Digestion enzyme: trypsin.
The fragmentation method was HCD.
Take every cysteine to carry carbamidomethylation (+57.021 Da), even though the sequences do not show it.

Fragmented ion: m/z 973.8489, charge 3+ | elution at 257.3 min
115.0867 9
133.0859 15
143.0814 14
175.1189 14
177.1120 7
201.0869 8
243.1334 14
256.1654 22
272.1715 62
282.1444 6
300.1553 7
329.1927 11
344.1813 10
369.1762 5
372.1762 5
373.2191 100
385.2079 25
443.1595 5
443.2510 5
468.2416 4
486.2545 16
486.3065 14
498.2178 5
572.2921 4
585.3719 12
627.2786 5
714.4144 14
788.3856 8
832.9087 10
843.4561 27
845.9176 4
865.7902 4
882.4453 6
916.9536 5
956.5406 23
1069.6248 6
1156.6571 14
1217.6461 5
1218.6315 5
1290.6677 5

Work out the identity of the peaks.
- 175.1189: y1 +R
- 272.1715: y2 +P
- 373.2191: y3 +T
- 486.3065: y4 +I
- 585.3719: y5 +V
- 714.4144: y6 +E
- 843.4561: y7 +E
- 956.5406: y8 +L
- 1069.6248: y9 +L
- 1156.6571: y10 +S
- 1217.6461: y22++
- 143.0814: b1 +(+43.01)-V
- 256.1654: b2 +L
- 385.2079: b3 +E
- 486.2545: b4 +T
- 1290.6677: b11
- 832.9087: b15++
- 882.4453: b16++ +V
- 468.2416: b4-H2O
- 788.3856: b14-H2O++
- 916.9536: b17-H2O++
- 115.0867: a1
- 201.0869: int EA
- 243.1334: int LE
- 282.1444: int EAV-H2O
- 300.1553: int EAV
- 344.1813: int LET
- 372.1762: int LEE
- 443.2510: int SLLE

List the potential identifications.
#1 (+43.01)-VLETPQEIHTVSSEAVSLLEEVITPR (prob. 0.99)